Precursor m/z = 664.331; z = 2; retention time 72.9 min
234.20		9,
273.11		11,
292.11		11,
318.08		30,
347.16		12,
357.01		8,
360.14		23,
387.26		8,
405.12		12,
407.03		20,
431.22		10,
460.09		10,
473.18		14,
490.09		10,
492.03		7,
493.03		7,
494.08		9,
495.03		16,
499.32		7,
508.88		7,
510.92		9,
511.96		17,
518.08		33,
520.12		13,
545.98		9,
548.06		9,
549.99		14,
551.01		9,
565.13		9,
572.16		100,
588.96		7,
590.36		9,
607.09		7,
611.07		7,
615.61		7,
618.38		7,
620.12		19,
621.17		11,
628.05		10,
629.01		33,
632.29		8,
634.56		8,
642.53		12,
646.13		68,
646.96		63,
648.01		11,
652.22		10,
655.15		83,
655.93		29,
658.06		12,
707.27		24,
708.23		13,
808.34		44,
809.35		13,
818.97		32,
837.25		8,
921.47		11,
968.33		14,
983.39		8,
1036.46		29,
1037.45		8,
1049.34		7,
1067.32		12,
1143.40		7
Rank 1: M[+31.9898]QDLTSFIVNK (90%)
Modified residues: dioxidation on M1 | Chemical formula: C57H94N14O20S | Share of listed intensity explained: 31% | Bonds covered: 7 of 10 | Organism: Escherichia coli | Neutral mass: 1326.647 Da
Fragment matches: {"292.11": "b2", "360.14": "y3", "407.03": "b3", "473.18": "y4", "492.03": "a4", "520.12": "b4", "655.15": "prec-H2O^2", "707.27": "y6", "808.34": "y7", "809.35": "y7 13C", "837.25": "b7-H2O", "921.47": "y8", "968.33": "b8", "1036.46": "y9", "1037.45": "y9 13C", "1049.34": "b9-H2O", "1067.32": "b9"}

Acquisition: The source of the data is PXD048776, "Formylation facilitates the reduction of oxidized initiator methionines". Species: Escherichia coli. Conditions of this sample: method: C18 nanoLC, Orbitrap Fusion Lumos, positive mode, DDA CID. The protein sample was treated with trypsin for digestion. Fragmentation by CID. Expect fragment mass errors of up to 0.5 m/z.